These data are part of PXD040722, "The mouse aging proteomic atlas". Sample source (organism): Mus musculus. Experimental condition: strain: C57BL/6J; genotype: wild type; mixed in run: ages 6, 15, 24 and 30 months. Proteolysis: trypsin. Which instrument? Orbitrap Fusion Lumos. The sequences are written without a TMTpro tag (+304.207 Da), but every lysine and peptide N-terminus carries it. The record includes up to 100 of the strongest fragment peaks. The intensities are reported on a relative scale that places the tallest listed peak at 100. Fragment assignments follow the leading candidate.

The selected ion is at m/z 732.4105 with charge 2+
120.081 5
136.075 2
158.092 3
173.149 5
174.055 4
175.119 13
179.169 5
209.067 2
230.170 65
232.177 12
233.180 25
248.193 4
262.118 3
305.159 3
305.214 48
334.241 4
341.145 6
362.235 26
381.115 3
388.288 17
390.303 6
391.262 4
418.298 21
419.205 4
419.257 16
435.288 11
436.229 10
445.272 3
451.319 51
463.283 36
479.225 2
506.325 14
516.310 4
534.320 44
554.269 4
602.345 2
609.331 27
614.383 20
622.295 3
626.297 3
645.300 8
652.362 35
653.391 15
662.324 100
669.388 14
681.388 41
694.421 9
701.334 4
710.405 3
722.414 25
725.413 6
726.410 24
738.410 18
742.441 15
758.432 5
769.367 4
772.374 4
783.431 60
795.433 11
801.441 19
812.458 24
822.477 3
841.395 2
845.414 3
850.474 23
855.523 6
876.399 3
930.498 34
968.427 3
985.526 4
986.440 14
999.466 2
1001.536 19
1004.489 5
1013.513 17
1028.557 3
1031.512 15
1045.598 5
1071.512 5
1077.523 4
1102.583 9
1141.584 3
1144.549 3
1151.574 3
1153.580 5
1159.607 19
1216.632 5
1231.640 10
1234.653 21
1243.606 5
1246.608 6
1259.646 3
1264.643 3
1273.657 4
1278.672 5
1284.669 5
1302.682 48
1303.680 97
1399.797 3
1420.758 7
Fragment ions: 451.319 is y(1); 669.388 is y(2); 726.410 is y(3); 783.431 is y(4); 930.498 is y(5); 1001.536 is y(6); 1102.583 is y(7); 362.235 is b(1); 463.283 is b(2); 534.320 is b(3); 681.388 is b(4); 738.410 is b(5); 795.433 is b(6); 652.362 is y(2)-NH3; 445.272 is b(2)-H2O; 516.310 is b(3)-H2O; 334.241 is a(1); 435.288 is a(2); 506.325 is a(3); 653.391 is a(4); 262.118 is FGG internal; 120.081 is immonium F; 305.214 is whole tag
Best candidate: GTAFGGW(diox)K
Reliability: 90%
Next best: none found
Molecular formula: C55[13C]14H104N12[15N]4O18 | Mass error: -0.1 ppm | Cleavages seen: 7 of 7 | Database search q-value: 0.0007 | Measured neutral mass: 1462.806 Da